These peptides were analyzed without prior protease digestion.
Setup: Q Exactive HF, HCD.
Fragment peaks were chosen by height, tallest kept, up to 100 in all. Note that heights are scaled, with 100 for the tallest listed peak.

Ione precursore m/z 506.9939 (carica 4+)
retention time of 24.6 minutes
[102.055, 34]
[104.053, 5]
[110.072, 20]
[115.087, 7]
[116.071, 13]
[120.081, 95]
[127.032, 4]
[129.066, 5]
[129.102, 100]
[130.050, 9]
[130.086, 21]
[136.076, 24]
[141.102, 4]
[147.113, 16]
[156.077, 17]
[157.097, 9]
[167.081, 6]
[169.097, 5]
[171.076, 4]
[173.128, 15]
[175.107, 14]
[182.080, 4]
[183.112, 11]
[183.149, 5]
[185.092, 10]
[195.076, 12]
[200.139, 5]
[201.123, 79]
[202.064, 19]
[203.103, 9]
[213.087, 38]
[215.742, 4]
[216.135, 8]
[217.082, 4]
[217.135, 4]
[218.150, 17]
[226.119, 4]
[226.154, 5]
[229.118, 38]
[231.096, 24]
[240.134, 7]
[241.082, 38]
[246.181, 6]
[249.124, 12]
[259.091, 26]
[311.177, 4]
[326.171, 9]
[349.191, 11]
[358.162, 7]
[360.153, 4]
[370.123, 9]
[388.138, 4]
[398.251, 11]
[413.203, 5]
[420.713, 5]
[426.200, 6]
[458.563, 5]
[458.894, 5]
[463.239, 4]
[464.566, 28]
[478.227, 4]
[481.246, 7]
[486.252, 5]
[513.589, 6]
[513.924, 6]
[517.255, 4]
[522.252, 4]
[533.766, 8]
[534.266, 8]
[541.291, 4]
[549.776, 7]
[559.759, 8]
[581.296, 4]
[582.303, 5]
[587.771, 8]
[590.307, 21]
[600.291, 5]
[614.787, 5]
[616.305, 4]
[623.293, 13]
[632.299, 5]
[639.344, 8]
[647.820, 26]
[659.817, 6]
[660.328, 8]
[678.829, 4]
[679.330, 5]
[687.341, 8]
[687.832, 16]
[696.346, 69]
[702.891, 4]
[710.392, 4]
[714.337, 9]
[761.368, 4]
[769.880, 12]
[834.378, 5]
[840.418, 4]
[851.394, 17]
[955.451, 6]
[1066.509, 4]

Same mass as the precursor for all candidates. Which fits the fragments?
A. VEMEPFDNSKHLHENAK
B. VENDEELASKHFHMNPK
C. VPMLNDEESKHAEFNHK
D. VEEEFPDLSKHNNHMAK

Candidate D: VEEEFPDLSKHNNHMAK. A count of matched b and y ions gives 6 for A, 3 for B, 2 for C and 17 for D.

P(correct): 99%
Peak annotations: imm(E) 102.055, imm(M) 104.053, imm(H) 110.072, imm(F) 120.081, y_1-H2O 129.102, y_1-NH3 130.086, y_1 147.113, internal PD-CO 185.092, y_2-H2O 200.139, a_2 201.123, internal PD 213.087, internal SK 216.135, y_2 218.150, b_2 229.118, internal EE-CO 231.096, internal EE-H2O 241.082, internal EE 259.091, internal PDL 326.171, y_3 349.191, b_3 358.162, internal FPD 360.153, internal EEE-H2O 370.123, internal EEE 388.138, internal PDLS 413.203, y_7++ 426.200, y_12+++ 464.566, y_4 486.252, y_13+++ 513.589, y_13+++ iso1 513.924, y_9++ 533.766, y_9++ iso1 534.266, y_10-H2O++ 581.296, y_10++ 590.307, y_5 600.291, y_11++ 647.820, y_12-H2O++ 687.341, y_12-NH3++ 687.832, y_12++ 696.346, y_6 714.337, y_13-NH3++ 761.368, y_13++ 769.880, y_7 851.394